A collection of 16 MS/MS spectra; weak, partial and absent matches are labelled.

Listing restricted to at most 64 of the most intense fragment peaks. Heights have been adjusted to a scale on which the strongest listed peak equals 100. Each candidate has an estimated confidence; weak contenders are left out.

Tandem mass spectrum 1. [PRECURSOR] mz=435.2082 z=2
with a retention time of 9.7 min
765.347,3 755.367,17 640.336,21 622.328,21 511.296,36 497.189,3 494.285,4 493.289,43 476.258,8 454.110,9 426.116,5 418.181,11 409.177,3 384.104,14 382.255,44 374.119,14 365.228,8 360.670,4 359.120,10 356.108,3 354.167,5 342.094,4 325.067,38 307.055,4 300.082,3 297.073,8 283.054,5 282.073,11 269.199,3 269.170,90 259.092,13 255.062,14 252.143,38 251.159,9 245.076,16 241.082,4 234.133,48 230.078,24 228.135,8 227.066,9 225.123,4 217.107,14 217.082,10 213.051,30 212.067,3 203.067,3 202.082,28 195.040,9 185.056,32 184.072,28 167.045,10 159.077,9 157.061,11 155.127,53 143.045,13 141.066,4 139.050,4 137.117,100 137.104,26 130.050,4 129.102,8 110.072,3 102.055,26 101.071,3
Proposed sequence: NDEELNK[+8.0142]
Reliability: very strong
Mass error: +0.1 ppm
Neutral mass: 868.402 Da
What each peak is:
E immonium 102.055
y1-H2O 137.117
y1 155.127
a2 202.082
b2-H2O 212.067
b2-NH3 213.051
internal DE-CO 217.082
internal DE-H2O 227.066
internal LN 228.135
b2 230.078
internal EE-H2O 241.082
internal DE 245.076
y2-H2O 251.159
y2-NH3 252.143
internal EE 259.092
y2 269.170
b3-NH3 342.094
internal DEE-H2O 356.108
b3 359.120
y3-NH3 365.228
internal DEE 374.119
y3 382.255
y4-H2O 493.289
y4 511.296
y5-H2O 622.328
y5 640.336
y6 755.367

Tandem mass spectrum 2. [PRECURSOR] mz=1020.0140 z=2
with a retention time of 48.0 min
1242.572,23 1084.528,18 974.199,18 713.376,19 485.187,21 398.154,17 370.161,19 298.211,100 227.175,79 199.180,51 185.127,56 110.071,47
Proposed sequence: LIAIGEEASAQQDTANELR[+10.0083]
Reliability: moderate
Neutral mass: 2038.013 Da
What each peak is:
y1 185.127
a2 199.180
b2 227.175
b3 298.211
y6 713.376
y9 1084.528
y11 1242.572

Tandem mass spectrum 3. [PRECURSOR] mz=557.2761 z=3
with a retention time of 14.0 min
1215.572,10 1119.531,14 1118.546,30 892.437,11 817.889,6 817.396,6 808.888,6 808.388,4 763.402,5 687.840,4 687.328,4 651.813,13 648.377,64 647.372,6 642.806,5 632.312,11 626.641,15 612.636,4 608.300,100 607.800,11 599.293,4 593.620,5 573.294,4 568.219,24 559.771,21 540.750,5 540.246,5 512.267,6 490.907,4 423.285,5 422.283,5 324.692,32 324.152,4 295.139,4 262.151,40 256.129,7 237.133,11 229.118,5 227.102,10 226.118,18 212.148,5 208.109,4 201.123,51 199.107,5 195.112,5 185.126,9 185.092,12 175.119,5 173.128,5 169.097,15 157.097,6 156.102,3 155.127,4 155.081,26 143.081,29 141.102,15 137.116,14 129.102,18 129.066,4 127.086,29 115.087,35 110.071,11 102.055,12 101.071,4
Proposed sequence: AAGPASPPEEDPER[+10.0083]TK[+8.0142]
Reliability: very strong
Mass error: -0.6 ppm
Neutral mass: 1668.806 Da
What each peak is:
internal AG-CO 101.071
E immonium 102.055
a2 115.087
internal GP-CO 127.086
internal AG 129.066
y1-H2O 137.116
internal PA-CO 141.102
b2 143.081
internal GP 155.081
y1 155.127
internal SP-CO 157.097
internal PA 169.097
internal SP 185.092
internal PP 195.112
internal PE-CO 199.107
internal AGP 226.118
internal PE 227.102
internal PAS 256.129
internal PPE 324.152
y5²⁺ 324.692
y3 422.283
y13³⁺ 490.907
y9²⁺ 559.771
internal PPEED 568.219
y10-H2O²⁺ 599.293
y10²⁺ 608.300
y11-H2O²⁺ 642.806
y5 648.377
y11²⁺ 651.813
y12²⁺ 687.328
y6 763.402
y7 892.437
y9 1118.546

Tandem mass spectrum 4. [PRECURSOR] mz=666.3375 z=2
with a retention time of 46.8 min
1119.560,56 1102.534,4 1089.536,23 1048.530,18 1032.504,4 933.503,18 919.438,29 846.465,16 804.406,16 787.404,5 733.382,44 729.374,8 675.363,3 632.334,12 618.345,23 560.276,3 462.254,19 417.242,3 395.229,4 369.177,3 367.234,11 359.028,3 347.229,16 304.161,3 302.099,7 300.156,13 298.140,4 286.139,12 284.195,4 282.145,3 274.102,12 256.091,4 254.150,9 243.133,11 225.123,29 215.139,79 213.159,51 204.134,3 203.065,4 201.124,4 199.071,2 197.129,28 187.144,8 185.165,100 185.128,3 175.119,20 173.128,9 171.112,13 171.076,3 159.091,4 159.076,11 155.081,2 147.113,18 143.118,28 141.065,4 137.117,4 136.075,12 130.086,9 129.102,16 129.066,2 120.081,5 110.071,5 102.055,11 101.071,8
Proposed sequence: ELGLDE[+57.0215]GVDSLK
Reliability: weak
Close rivals: ELGLD[+57.0215]EGVDSLK (very weak)
Positional isomers that this scan does not fully resolve.
Neutral mass: 1330.660 Da
What each peak is for the leading candidate:
a1 102.055
y1-H2O 129.102
y1-NH3 130.086
y1 147.113
a2 215.139
b2-H2O 225.123
b2 243.133
b3-H2O 282.145
internal LGL 284.195
internal GLD 286.139
b3 300.156
y3 347.229
b4-H2O 395.229
y4 462.254
y6 618.345
y7 804.406
y8 919.438
y9 1032.504
y10 1089.536

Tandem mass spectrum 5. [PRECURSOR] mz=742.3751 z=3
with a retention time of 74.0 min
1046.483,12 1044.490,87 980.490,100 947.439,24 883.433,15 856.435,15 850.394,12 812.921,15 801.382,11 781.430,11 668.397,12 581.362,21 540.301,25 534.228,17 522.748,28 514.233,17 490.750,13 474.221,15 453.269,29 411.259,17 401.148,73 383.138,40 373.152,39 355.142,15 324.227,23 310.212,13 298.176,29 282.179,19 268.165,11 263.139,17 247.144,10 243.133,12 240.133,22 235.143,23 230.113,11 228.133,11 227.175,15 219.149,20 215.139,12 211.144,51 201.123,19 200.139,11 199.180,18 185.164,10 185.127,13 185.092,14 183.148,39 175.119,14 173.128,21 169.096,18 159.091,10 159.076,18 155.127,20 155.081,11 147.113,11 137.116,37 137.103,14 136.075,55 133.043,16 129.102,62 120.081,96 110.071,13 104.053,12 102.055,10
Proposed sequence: C[+39.9949]GSLLSPLLEKPPPSWSAM[+15.9949]R
Reliability: very weak
Close rivals: C[+39.9949]GSLLSPLLEKPPPSW[+15.9949]SAMR (very weak)
Positional isomers that this scan does not fully resolve.
Neutral mass: 2224.103 Da
What each peak is for the leading candidate:
E immonium 102.055
M immonium 104.053
W immonium 159.091
y1 175.119
internal LSP 298.176
internal PLL 324.227
a4 373.152
b4-H2O 383.138
b4 401.148
internal LLSP 411.259
internal PLLE 453.269
y8²⁺ 474.221
y9-CH4SO²⁺ 490.750
b5 514.233
y9²⁺ 522.748
internal PLLEK 581.362
y14²⁺ 812.921
y7 850.394
y15²⁺ 856.435
y8 947.439
y9-CH4SO 980.490
y9 1044.490

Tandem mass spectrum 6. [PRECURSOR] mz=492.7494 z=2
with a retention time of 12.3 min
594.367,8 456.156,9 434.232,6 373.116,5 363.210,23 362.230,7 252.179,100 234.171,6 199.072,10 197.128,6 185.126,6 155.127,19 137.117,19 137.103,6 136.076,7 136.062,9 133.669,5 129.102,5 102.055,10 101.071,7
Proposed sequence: ENM[+15.9949]TLQPK[+8.0142]
Reliability: strong
Mass error: +0.5 ppm
Neutral mass: 983.484 Da
What each peak is:
Q immonium 101.071
a1 102.055
y1-H2O 137.117
y1 155.127
y2-H2O 234.171
y2 252.179
y3-H2O 362.230
y3-NH3 363.210
b3-H2O 373.116
y5 594.367

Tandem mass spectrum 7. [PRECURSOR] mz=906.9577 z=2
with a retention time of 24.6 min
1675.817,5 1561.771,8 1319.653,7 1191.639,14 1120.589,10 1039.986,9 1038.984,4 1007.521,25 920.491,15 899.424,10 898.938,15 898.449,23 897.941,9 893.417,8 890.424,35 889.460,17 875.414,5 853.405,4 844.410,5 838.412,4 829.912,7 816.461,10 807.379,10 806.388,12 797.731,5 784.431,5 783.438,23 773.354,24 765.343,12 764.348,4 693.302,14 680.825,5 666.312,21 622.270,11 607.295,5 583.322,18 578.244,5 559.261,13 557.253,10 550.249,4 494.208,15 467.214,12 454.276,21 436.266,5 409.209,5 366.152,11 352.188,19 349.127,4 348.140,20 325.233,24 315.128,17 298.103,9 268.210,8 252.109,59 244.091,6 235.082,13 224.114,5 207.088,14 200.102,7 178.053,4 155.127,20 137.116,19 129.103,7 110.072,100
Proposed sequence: HNNQQALSHSIEEGLK[+8.0142]
Reliability: very strong
Mass error: +0.2 ppm
Neutral mass: 1811.901 Da
What each peak is:
H immonium 110.072
y1-H2O 137.116
y1 155.127
internal QA 200.102
a2 224.114
b2-NH3 235.082
b2 252.109
y2 268.210
y3 325.233
b3-H2O 348.140
b3-NH3 349.127
b3 366.152
y4-H2O 436.266
y4 454.276
b4 494.208
b10-H2O²⁺ 550.249
b10²⁺ 559.261
y5 583.322
b11-NH3²⁺ 607.295
b5 622.270
b6 693.302
b14-H2O²⁺ 764.348
b14²⁺ 773.354
y7 783.438
b7 806.388
b15²⁺ 829.912
y15²⁺ 838.412
b8-H2O 875.414
b8 893.417
parent-H2O²⁺ 897.941
parent-NH3²⁺ 898.449
y8 920.491
y9 1007.521
y10 1120.589
y11 1191.639
y15 1675.817

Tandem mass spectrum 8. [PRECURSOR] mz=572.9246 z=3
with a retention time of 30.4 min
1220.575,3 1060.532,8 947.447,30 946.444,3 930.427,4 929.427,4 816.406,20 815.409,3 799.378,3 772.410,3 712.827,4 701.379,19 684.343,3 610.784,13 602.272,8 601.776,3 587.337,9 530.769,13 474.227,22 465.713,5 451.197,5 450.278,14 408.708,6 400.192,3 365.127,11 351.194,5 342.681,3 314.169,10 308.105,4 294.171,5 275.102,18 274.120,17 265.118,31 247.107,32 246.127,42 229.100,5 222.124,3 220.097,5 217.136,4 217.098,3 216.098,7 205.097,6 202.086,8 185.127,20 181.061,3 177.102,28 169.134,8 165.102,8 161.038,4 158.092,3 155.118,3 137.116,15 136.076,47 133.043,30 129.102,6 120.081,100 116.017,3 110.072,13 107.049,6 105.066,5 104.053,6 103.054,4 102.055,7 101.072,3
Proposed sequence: EYGFC[+57.0215]IMDNHK[+8.0142]ER[+10.0083]
Reliability: very strong
Mass error: +0.3 ppm
Neutral mass: 1715.752 Da
What each peak is:
a1 102.055
M immonium 104.053
H immonium 110.072
F immonium 120.081
C(cam) immonium 133.043
Y immonium 136.076
internal GF-CO 177.102
y1 185.127
internal GF 205.097
internal C[+57.0215]I-CO 246.127
a2 265.118
internal C[+57.0215]I 274.120
b2-H2O 275.102
y4²⁺ 294.171
internal FC[+57.0215] 308.105
y2 314.169
y5-NH3²⁺ 342.681
y5²⁺ 351.194
internal GFC[+57.0215] 365.127
y6-NH3²⁺ 400.192
y6²⁺ 408.708
y3 450.278
y7-NH3²⁺ 465.713
y7²⁺ 474.227
y8²⁺ 530.769
y4 587.337
y9-H2O²⁺ 601.776
y9-NH3²⁺ 602.272
y9²⁺ 610.784
y5 701.379
y11²⁺ 712.827
y6-NH3 799.378
y6 816.406
y7-NH3 930.427
y7 947.447
y8 1060.532

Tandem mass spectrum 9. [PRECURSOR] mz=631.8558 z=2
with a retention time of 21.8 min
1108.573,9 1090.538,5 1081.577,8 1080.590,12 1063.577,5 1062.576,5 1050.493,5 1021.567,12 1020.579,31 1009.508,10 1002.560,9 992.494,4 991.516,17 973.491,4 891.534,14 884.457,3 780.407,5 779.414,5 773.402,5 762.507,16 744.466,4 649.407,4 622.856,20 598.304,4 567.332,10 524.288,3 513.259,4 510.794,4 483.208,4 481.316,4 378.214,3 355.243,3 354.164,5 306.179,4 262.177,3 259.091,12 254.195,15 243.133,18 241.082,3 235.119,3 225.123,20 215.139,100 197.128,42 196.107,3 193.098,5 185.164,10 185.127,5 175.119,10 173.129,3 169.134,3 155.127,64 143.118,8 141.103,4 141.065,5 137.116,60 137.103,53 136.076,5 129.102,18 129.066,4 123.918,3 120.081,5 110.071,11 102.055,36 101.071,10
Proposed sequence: ELEELR[+10.0083]QTVK[+8.0142]
Reliability: very strong
Mass error: -2.1 ppm
Neutral mass: 1261.697 Da
What each peak is:
Q immonium 101.071
a1 102.055
y1-H2O 137.116
y1 155.127
a2 215.139
b2-H2O 225.123
internal EE-H2O 241.082
b2 243.133
y2 254.195
internal EE 259.091
b3-H2O 354.164
y3 355.243
b4-H2O 483.208
y8²⁺ 510.794
y9²⁺ 567.332
parent-H2O²⁺ 622.856
y5 649.407
y6 762.507
b6 780.407
y7 891.534
b8-H2O 991.516
b8-NH3 992.494
y8-H2O 1002.560
b8 1009.508
y8 1020.579
a9 1080.590
b9 1108.573

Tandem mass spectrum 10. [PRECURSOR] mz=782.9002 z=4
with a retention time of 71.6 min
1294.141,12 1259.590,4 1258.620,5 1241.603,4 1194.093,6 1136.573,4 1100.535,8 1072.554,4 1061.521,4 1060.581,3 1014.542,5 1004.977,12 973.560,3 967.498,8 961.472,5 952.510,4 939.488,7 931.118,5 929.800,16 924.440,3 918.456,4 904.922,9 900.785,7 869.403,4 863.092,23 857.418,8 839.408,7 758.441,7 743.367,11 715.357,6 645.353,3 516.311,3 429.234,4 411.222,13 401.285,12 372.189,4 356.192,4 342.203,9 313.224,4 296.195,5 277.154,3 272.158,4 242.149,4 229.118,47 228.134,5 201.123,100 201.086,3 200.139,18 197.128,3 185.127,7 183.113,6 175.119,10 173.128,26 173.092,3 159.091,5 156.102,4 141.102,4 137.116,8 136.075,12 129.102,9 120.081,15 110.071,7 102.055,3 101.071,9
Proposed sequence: DIISIAEDEDLRVH[+57.0215]FEESSKLEDLLR
Reliability: very weak
Close rivals: DIISIAEDEDLRVHFEE[+57.0215]SSKLEDLLR (very weak); DIISIAEDEDLRVHFE[+57.0215]ESSKLEDLLR (very weak)
Positional isomers that this scan does not fully resolve.
Neutral mass: 3127.572 Da
What each peak is for the leading candidate:
E immonium 102.055
H immonium 110.071
F immonium 120.081
internal AE-CO 173.092
y1 175.119
internal IA 185.127
internal AE 201.086
a2 201.123
b2 229.118
internal SIA 272.158
b3 342.203
y3 401.285
b4-H2O 411.222
b4 429.234
y4 516.311
y5 645.353
y6 758.441
y20³⁺ 839.408
b8 857.418
y21³⁺ 863.092
y22³⁺ 900.785
y23³⁺ 929.800
b16-H2O²⁺ 961.472
y24³⁺ 967.498
y8 973.560
y16²⁺ 1014.542
y9 1060.581
y18²⁺ 1136.573
y19²⁺ 1194.093
y20²⁺ 1258.620
y21²⁺ 1294.141

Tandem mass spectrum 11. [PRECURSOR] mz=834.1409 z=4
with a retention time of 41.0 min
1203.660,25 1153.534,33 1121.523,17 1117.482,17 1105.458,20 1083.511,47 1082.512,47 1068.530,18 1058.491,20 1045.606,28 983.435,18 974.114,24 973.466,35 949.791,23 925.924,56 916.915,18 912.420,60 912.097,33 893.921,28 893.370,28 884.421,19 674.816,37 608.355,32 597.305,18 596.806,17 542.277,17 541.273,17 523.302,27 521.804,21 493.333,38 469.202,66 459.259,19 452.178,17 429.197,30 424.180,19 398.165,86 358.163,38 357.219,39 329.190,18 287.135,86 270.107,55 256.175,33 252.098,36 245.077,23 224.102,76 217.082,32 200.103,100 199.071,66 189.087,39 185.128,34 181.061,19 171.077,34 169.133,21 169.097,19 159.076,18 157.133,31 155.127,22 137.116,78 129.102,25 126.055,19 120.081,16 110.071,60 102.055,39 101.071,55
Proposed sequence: ESAQAIEDLAGFK[+8.0142]DPAAGHTEESM[+15.9949]TDDK[+8.0142]TTK[+8.0142]
Reliability: strong
Mass error: -2.1 ppm
Neutral mass: 3332.534 Da
What each peak is:
Q immonium 101.071
a1 102.055
H immonium 110.071
F immonium 120.081
y1-H2O 137.116
y1 155.127
a2 189.087
b2-H2O 199.071
internal AAG 200.103
b2 217.082
y2 256.175
b3-H2O 270.107
internal SAQ 287.135
y3 357.219
internal IED 358.163
b4-H2O 398.165
internal AIED 429.197
b5-H2O 469.202
y4 493.333
y5 608.355
y17-CH4SO²⁺ 893.921
y25³⁺ 912.097
y17-H2O²⁺ 916.915
y17²⁺ 925.924
y26³⁺ 949.791
y27³⁺ 973.466
y18²⁺ 983.435
y9 1058.491
y21²⁺ 1153.534

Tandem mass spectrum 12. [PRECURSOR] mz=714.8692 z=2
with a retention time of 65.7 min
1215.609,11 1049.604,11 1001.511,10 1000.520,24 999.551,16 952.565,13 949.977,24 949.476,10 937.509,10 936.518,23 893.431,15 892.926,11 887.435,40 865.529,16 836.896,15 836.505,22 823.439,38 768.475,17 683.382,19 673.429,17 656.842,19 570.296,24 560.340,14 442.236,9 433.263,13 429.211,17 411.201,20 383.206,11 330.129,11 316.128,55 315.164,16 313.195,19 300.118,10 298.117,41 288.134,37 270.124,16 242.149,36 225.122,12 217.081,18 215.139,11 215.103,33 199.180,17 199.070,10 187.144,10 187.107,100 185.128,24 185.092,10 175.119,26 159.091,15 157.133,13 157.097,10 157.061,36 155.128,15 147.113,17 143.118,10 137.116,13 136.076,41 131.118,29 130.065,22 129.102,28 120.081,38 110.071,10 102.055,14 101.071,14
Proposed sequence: EWLLGM[+15.9949]LGAESAK[+8.0142]
Reliability: very strong
Mass error: +2.0 ppm
Neutral mass: 1427.724 Da
What each peak is:
a1 102.055
y1-H2O 137.116
y1 155.128
W immonium 159.091
internal LGA 242.149
a2 288.134
b2-H2O 298.117
y3 313.195
b2 316.128
b3-H2O 411.201
b3 429.211
y4 442.236
y6 570.296
y7 683.382
y9-CH4SO 823.439
y9 887.435
y10-CH4SO 936.518
y10 1000.520
y11-CH4SO 1049.604

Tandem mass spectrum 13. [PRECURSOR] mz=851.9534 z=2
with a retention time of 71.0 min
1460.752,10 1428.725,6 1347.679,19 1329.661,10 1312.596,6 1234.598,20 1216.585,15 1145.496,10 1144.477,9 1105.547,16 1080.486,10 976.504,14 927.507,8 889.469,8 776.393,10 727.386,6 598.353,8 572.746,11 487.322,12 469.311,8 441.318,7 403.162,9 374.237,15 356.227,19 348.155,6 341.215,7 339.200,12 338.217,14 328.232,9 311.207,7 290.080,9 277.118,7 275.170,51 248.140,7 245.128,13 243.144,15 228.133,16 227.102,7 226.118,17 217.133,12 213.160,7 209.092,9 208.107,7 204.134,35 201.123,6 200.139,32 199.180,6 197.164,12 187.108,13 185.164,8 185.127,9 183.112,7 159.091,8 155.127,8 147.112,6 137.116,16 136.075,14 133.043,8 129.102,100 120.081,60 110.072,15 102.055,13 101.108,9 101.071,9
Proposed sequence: no reliable match
Neutral mass: 1701.892 Da

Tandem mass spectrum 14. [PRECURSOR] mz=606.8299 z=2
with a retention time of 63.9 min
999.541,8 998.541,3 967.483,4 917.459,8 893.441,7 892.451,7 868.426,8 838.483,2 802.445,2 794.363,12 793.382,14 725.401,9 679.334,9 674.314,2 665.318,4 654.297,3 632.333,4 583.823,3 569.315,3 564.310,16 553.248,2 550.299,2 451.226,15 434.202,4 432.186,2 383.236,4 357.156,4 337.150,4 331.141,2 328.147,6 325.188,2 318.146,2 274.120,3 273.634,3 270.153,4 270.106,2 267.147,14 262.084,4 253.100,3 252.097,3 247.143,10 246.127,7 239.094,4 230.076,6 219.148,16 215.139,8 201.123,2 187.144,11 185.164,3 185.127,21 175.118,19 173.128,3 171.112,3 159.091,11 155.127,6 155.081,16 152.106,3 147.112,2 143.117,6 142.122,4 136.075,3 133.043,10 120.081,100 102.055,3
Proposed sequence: LTC[+57.0215]LGVWLDK[+8.0142]
Reliability: strong
Mass error: -0.9 ppm
Neutral mass: 1211.645 Da
What each peak is:
C(cam) immonium 133.043
y1 155.127
W immonium 159.091
a2 187.144
b2 215.139
y2 270.153
b3-H2O 357.156
y3 383.236
y4 569.315
y6 725.401
y7 838.483

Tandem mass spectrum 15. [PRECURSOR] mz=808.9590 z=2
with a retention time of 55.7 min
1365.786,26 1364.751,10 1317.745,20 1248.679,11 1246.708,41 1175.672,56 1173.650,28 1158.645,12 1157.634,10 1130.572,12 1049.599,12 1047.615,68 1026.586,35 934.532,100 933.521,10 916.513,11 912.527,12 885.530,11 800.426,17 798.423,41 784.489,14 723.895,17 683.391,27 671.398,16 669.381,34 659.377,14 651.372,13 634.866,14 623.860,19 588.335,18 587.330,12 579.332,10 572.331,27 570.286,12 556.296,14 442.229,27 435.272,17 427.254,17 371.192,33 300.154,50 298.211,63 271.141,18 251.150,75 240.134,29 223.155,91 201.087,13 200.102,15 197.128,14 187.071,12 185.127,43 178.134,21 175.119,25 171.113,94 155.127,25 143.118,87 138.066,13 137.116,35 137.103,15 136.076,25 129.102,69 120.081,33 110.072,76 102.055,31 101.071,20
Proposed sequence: GLEAAQIK[+8.0142]ELEELR[+10.0083]
Reliability: strong
Mass error: +8.3 ppm
Neutral mass: 1615.903 Da
What each peak is:
Q immonium 101.071
E immonium 102.055
a2 143.118
b2 171.113
y1 185.127
internal AQ 200.102
internal EA 201.087
internal AAQ 271.141
y2 298.211
b3 300.154
b4 371.192
y3 427.254
b5 442.229
y4 556.296
b6 570.286
y9-H2O²⁺ 579.332
y9²⁺ 588.335
y10²⁺ 623.860
y5-H2O 651.372
y11²⁺ 659.377
y5 669.381
y12²⁺ 723.895
y6 798.423
y7-H2O 916.513
y7 934.532
y8 1047.615
y9-NH3 1158.645
y9 1175.672
y10 1246.708
y11 1317.745

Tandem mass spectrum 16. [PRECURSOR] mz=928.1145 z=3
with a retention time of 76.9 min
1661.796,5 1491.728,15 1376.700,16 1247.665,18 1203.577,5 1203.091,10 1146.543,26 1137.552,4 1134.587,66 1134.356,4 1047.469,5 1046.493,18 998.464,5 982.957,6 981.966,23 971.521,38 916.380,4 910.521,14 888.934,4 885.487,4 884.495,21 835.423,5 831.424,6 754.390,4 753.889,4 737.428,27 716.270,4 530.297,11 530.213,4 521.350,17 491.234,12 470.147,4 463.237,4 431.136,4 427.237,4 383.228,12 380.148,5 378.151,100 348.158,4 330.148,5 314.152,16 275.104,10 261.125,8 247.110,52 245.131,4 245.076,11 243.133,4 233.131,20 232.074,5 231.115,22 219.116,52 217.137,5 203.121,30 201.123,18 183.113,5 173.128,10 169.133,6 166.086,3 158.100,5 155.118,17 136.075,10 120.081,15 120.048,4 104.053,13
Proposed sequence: M[+15.9949]VMISLEGEDGLDEIYSFSESLR[+10.0083]K[+8.0142]
Reliability: weak
Close rivals: MVM[+15.9949]ISLEGEDGLDEIYSFSESLR[+10.0083]K[+8.0142] (very weak)
Positional isomers that this scan does not fully resolve.
Neutral mass: 2781.322 Da
What each peak is for the leading candidate:
M immonium 104.053
a1 120.048
F immonium 120.081
Y immonium 136.075
internal IS-CO 173.128
b2-CH4SO 183.113
internal IS 201.123
internal VM-CO 203.121
internal MI-CO 217.137
a2 219.116
internal VM 231.115
internal LE 243.133
internal ED 245.076
internal MI 245.131
b2 247.110
b3-CH4SO 314.152
b3 378.151
b4-CH4SO 427.237
internal EGED 431.136
a4 463.237
b4 491.234
y4 521.350
y6 737.428
y14²⁺ 831.424
y7 884.495
y15²⁺ 888.934
y8 971.521
y17²⁺ 981.966
y18²⁺ 1046.493
y9 1134.587
y20-H2O²⁺ 1137.552
y20²⁺ 1146.543
y21²⁺ 1203.091
y10 1247.665
y11 1376.700
y12 1491.728

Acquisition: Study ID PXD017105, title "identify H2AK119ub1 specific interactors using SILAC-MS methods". The sample comes from Homo sapiens. Recorded for this sample: strain: HEK293T; material: nuclear extract pull-down; extract: mononucleosome pull-down, in-gel digest; bait: H2AK119ub1 mononucleosome and unmodified H2A mononucleosome mixed. Digestion of the proteins employed trypsin. Instrument: Q Exactive, HCD.